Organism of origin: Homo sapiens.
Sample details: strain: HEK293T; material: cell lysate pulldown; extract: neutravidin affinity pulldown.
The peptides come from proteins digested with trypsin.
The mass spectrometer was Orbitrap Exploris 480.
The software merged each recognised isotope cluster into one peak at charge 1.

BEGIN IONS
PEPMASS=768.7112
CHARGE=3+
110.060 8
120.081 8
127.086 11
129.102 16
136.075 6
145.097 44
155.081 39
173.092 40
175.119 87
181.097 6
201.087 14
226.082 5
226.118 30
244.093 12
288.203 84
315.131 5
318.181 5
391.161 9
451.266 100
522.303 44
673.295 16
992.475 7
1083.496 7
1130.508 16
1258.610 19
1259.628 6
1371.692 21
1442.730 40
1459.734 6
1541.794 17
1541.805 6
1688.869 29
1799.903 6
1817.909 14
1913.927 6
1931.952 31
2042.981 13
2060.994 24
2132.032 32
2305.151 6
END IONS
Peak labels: y1 175.119; y2 288.203; y3 451.266; y4 522.303; y5 673.295; y9 1130.508; y10 1258.610; y11 1371.692; y12 1442.730; y13 1541.794; y14 1688.869; y15 1817.909; y16 1931.952; y17 2060.994; y18 2132.032; b2 173.092; y15-H2O 1799.903; y16-H2O 1913.927; y17-H2O 2042.981; b2-H2O 155.081; b3-H2O 226.118; a2 145.097; internal-AE 201.087; internal-EN-H2O 226.082; internal-EN 244.093; internal-AEN 315.131; internal-FVA 318.181; internal-NEF 391.161; Imm-F 120.081; Imm-Y 136.075
Best match: ATAENEFVALKKDVDC(+47.98)AYLR (very likely, 90%)
Molecular formula: C99H158N26O35S
Monoisotopic mass: 2303.1104 Da
Error: +0.6 ppm
Bond coverage: 15 of 19
Measured neutral mass: 2303.112 Da
Order not shown by the fragments: A1-T2, K12-D15